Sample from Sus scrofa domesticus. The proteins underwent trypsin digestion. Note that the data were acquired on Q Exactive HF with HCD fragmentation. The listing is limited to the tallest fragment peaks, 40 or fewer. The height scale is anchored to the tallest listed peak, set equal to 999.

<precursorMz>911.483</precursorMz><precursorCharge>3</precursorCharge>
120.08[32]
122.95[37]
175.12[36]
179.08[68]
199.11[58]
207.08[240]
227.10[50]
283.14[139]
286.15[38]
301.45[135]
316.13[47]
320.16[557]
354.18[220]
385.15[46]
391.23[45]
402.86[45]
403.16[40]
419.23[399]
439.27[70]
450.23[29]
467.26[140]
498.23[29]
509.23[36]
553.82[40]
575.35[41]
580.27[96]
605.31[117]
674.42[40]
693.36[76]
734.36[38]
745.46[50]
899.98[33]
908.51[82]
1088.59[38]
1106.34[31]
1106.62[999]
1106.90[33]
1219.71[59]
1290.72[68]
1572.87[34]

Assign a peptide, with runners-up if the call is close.
[Carbamyl]-YLVWESLPEPGQAIPTYAVTSVLR
Confidence in the match: strong
Next best: none

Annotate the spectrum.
{"y10": 1106.62, "b2": 320.16, "b3": 419.23, "b1": 207.08, "internal PGQA": 354.18, "internal PGQAI": 467.26, "internal PGQ": 283.14, "b4": 605.31, "internal PEPGQA": 580.27, "y8": 908.51, "a1": 179.08, "y11": 1219.71, "internal PT": 199.11, "internal PE": 227.10, "y7": 745.46, "internal WE": 316.13, "internal WES-H2O": 385.15, "a3": 391.23, "y5": 575.35, "internal WES": 403.16, "y6": 674.42, "y10++": 553.82, "internal VW": 286.15, "b5": 734.36, "internal PEPGQ": 509.23, "y1": 175.12, "y15": 1572.87, "y17++": 899.98}

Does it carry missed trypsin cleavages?
Zero missed sites.

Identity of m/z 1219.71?
m/z 1219.71 is due to y11, that is, the last 11 residues (IPTYAVTSVLR), charge 1+.

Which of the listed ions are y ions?
y1, y5, y6, y7, y8, y10, y11, y15 and y17.

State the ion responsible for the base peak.
The signal at m/z 1106.62 corresponds to y10, namely the last 10 residues (PTYAVTSVLR), charge 1+.